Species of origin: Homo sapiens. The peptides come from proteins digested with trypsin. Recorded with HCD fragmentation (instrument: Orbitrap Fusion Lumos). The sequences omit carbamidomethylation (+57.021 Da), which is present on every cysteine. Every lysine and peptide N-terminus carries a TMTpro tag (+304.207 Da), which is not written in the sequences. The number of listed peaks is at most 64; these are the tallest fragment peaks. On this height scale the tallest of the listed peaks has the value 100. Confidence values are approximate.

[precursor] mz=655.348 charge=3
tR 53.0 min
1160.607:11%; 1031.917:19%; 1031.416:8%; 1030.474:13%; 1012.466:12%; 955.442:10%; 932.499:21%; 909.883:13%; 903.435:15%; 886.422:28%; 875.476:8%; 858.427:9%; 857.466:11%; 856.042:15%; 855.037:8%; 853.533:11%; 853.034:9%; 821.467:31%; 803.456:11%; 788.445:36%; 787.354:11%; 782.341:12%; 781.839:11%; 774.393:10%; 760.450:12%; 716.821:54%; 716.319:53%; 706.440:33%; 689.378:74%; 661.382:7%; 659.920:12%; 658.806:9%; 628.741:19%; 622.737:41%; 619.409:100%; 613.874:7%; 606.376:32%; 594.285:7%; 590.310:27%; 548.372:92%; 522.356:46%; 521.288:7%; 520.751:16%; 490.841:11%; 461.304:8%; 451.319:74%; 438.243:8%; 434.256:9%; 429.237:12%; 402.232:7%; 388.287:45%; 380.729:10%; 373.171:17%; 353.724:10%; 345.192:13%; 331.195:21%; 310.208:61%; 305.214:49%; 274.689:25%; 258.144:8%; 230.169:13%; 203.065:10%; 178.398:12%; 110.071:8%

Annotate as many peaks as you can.
451.319 -> y1 +K | 522.356 -> y2 +A | 619.409 -> y3 +P | 310.208 -> y3^2 | 706.440 -> y4 +S | 353.724 -> y4^2 | 821.467 -> y5 +D | 521.288 -> b2 +SE | 787.354 -> b4 +S[Phospho]V | 886.422 -> b5 +V | 1030.474 -> b7 +SG | 803.456 -> y5-H2O | 402.232 -> y5-H2O^2 | 590.310 -> b3-H3PO4 | 689.378 -> b4-H3PO4 | 788.445 -> b5-H3PO4 | 875.476 -> b6-H3PO4 | 955.442 -> b6-H2O | 932.499 -> b7-H3PO4 | 1012.466 -> b7-H2O | 1160.607 -> b9-H3PO4 | 858.427 -> a5 | 203.065 -> int. DS | 258.144 -> int. SGL | 373.171 -> int. SGLD | 305.214 -> tag ion

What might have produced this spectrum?
SES[Phospho]VVSGLDSPAK [very high, 98%]